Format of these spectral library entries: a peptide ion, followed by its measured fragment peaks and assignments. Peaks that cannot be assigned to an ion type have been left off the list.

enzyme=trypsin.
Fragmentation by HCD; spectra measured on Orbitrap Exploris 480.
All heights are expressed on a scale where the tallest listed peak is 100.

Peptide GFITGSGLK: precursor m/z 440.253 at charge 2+
120.081	33	imm F
129.103	8	y(1)-H2O
130.088	3	y(1)-NH3
147.114	8	y(1)
177.103	73	a(2)
187.145	3	internal IT-CO
205.098	23	b(2)
215.140	7	internal IT
260.198	4	y(2)
303.133	3	internal TGSG
317.222	6	y(3)
318.182	3	b(3)
338.206	2	y(7)²⁺
404.252	6	y(4)
419.229	3	b(4)
461.274	30	y(5)
544.314	3	y(6)-H2O
562.323	100	y(6)
657.396	5	y(7)-H2O
658.386	2	y(7)-NH3
675.407	62	y(7)
Confidence: 0.99